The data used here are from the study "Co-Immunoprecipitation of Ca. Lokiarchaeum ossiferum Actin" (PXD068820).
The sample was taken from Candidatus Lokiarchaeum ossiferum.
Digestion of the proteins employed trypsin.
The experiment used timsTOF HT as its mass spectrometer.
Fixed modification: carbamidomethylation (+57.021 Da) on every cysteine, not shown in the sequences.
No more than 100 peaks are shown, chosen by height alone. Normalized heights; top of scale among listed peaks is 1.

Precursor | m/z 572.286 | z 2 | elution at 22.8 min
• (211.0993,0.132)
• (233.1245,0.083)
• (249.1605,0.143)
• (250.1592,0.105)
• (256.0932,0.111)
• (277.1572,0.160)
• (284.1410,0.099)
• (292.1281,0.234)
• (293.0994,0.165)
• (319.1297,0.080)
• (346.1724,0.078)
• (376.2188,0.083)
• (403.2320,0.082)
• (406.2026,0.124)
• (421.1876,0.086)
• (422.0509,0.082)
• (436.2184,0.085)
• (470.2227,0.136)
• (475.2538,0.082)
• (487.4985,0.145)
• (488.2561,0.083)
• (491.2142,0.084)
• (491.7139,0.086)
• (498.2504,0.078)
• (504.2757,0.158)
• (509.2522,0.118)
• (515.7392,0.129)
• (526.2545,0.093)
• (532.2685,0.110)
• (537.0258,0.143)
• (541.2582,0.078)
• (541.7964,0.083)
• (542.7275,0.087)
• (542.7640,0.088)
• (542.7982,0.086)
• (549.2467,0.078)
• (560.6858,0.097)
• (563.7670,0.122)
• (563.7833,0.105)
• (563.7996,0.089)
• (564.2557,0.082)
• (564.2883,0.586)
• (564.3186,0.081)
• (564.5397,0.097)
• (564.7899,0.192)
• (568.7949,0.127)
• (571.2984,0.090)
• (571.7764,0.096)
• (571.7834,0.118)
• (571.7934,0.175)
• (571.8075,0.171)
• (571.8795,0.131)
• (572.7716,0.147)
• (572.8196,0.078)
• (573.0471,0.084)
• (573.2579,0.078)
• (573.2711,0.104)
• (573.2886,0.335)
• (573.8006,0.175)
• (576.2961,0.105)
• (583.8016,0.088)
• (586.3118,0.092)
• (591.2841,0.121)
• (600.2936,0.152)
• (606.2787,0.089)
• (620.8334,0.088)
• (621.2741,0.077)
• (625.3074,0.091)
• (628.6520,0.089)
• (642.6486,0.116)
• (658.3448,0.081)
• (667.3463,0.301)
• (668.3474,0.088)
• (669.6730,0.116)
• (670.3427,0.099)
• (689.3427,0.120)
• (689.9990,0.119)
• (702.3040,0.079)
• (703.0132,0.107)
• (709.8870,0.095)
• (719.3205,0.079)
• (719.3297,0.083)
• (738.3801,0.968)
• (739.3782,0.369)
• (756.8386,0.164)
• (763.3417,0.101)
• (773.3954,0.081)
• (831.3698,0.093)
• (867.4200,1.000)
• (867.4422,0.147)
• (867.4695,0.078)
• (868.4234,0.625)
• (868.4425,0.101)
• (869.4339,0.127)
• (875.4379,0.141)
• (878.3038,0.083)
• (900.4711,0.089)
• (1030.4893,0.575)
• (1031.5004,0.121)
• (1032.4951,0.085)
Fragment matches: a2 at 249.1605 | b2 at 277.1572 | y3 at 376.2188 | b3 at 406.2026 | y4 at 504.2757 | y8++ at 515.7392 | p-NH3++ at 563.7670 | y5 at 667.3463 | y5 13C at 668.3474 | y6 at 738.3801 | y6 13C at 739.3782 | y7 at 867.4200 | y7 13C at 868.4234 | y7 13C2 at 869.4339 | y8 at 1030.4893 | y8 13C at 1031.5004 | y8 13C2 at 1032.4951
Peptide call: LYEAYQQTK, probability 0.99
Calculated mass: 1142.5608 Da; Explained intensity: 35%